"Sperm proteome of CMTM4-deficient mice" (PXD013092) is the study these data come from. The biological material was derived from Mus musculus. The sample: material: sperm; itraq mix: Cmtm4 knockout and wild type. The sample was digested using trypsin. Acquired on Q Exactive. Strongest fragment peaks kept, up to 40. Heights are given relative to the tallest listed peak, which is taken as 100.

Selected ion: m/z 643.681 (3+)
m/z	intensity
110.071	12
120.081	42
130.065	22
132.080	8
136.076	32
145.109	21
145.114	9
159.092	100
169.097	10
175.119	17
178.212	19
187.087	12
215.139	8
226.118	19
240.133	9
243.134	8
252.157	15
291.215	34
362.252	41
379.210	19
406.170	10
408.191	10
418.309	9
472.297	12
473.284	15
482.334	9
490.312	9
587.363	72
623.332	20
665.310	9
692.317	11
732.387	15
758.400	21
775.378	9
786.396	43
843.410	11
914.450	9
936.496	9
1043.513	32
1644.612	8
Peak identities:
y1+: 291.215
y2+: 362.252
y3+: 490.312
y4+: 587.363
b2+: 379.210
b4+: 623.332
b5+: 786.396
b7+: 1043.513
y3-H2O+: 472.297
y3-NH3+: 473.284
a5+: 758.400
int PQ: 226.118
int YPF: 408.191
int PFYWA: 665.310
imm(F): 120.081
imm(Y): 136.076
imm(W): 159.092
whole tag: 145.109
Interpretation: [iTRAQ4plex]-AYPFYWAWLPQAK[iTRAQ4plex] [0.99]
Calculated mass: 1928.0229 Da
Explained intensity: 69%
Protein match: Phosphatidylinositol 4-kinase type 2-alpha (Pi4k2a, Q2TBE6)
Position in protein: 361-373